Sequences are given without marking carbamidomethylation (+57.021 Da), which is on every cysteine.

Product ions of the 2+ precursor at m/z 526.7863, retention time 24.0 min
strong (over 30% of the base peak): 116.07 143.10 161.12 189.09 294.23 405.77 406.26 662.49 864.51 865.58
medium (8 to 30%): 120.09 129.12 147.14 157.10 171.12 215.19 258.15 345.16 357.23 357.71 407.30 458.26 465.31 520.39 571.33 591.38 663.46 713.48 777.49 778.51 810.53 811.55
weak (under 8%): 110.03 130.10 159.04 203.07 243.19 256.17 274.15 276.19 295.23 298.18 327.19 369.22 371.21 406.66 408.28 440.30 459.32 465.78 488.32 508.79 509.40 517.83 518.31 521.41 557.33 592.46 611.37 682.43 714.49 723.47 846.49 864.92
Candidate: STSDAALIFK
Estimated probability: 99%
Other candidates: none close
Formula: C47H77N11O16; Calculated monoisotopic mass: 1051.5550 Da; Share of listed intensity explained: 44%; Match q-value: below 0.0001; Protein match: Vitamin B12-dependent ribonucleotide reductase (Nmar_1627, A9A645); Residues: 297-306; Species: Nitrosopumilus maritimus; Precursor neutral mass: 1051.558 Da
Assigned peaks: {"imm(F)": 120.09, "y1-H2O": 129.12, "y1": 147.14, "a2": 161.12, "b2-H2O": 171.12, "b2": 189.09, "b3-H2O": 258.15, "y2": 294.23, "y3": 407.30, "y3 13C": 408.28, "p-H2O^2+": 517.83, "y4": 520.39, "y5": 591.38, "y5 13C": 592.46, "y6": 662.49, "y6 13C": 663.46, "y7": 777.49, "y7 13C": 778.51, "y8-H2O": 846.49, "y8": 864.51}

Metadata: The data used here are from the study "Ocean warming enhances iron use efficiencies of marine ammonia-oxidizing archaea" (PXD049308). The sample analysed here came from Nitrosopumilus maritimus SCM1. Digestion enzyme: trypsin. Acquired on Orbitrap Fusion. The fragment scans are low resolution (about ±0.5 m/z).